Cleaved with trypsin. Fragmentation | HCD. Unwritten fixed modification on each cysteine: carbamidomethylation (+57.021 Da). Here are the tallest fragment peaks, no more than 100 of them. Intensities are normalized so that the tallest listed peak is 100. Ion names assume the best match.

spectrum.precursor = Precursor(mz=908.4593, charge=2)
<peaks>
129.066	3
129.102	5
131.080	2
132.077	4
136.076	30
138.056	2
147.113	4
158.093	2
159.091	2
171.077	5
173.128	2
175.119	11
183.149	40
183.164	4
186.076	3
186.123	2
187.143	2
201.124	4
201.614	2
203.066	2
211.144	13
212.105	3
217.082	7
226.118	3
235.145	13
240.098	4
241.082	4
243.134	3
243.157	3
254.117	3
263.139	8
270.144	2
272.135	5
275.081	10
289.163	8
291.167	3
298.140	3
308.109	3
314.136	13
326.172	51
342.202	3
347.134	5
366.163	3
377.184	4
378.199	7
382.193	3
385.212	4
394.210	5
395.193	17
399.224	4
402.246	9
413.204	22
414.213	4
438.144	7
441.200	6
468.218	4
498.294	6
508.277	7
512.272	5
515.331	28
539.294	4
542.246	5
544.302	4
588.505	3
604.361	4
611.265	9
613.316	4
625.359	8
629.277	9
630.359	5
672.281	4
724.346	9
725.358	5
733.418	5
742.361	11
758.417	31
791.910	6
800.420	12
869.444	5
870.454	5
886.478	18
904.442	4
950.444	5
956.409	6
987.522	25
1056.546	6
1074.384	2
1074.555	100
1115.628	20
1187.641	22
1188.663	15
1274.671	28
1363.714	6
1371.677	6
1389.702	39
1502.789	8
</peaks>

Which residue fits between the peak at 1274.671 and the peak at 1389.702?
The gap equals 115.031 and corresponds to aspartate (D), which has a residue mass of 115.027.

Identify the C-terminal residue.
Arginine (R)

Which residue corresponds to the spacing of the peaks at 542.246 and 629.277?
Gap: 87.031 | Match: serine (S) | Residue mass: 87.032

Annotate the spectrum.
  175.119 y1
  289.163 y2
  402.246 y3
  515.331 y4
  630.359 y5
  758.417 y7
  886.478 y8
  987.522 y9
  1074.555 y10
  1187.641 y11
  1274.671 y12
  1389.702 y13
  1502.789 y14
  800.420 y15++
  217.082 b2
  314.136 b3
  542.246 b5
  629.277 b6
  742.361 b7
  158.093 y1-NH3
  272.135 y2-NH3
  869.444 y8-NH3
  1056.546 y10-H2O
  1371.677 y13-H2O
  791.910 y15-NH3++
  611.265 b6-H2O
  724.346 b7-H2O
  129.066 internal GA
  173.128 internal SI-CO
  183.149 internal PI-CO
  201.124 internal SI
  203.066 internal DS
  211.144 internal PI
  326.172 internal DPI
  342.202 internal DIL
  413.204 internal PIDS
  441.200 internal DPID
  613.316 internal PIDSIS
  870.454 y8-NH3 iso1

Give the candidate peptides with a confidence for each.
1. TDPIDSISTQGADILNR (very strong, 99%)

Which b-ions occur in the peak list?
b2, b3, b5, b6 and b7.